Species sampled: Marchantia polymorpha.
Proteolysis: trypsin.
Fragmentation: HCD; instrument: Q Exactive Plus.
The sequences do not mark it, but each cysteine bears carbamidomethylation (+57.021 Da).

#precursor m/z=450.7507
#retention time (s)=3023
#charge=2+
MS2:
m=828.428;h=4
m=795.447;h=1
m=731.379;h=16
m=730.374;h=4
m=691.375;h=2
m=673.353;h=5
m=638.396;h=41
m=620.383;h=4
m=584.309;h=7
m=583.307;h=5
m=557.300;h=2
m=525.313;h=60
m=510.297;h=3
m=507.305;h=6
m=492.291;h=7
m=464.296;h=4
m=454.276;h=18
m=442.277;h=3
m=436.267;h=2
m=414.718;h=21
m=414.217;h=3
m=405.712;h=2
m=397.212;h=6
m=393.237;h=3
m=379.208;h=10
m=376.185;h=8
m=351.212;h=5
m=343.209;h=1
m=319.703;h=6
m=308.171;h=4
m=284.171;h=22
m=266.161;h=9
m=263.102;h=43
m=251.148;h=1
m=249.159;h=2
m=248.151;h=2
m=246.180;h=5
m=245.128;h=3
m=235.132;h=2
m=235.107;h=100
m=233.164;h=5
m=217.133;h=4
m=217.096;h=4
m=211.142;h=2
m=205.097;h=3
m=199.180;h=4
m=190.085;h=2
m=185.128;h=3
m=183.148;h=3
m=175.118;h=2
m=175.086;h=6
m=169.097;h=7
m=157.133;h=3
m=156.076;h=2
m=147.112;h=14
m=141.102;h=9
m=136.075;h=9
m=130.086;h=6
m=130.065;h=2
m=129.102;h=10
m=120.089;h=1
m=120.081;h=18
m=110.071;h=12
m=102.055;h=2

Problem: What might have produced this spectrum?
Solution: DFIAGLHK
Posterior probability: 99%
Runners-up: -

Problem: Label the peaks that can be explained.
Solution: 110.071 = immonium H; 120.081 = immonium F; 129.102 = y1-H2O; 130.086 = y1-NH3; 147.112 = y1; 157.133 = internal IA-CO; 185.128 = internal IA; 235.107 = a2; 251.148 = internal LH; 263.102 = b2; 266.161 = y2-H2O; 284.171 = y2; 308.171 = internal GLH; 319.703 = y6²⁺; 376.185 = b3; 379.208 = internal AGLH; 393.237 = y7²⁺; 436.267 = y4-H2O; 454.276 = y4; 525.313 = y5; 638.396 = y6

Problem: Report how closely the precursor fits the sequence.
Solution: The m/z calculates to 450.7505, so the error is +0.4 ppm.

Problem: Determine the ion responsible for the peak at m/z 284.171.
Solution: It is y2 at m/z 284.171: the last 2 residues (HK), charge 1+.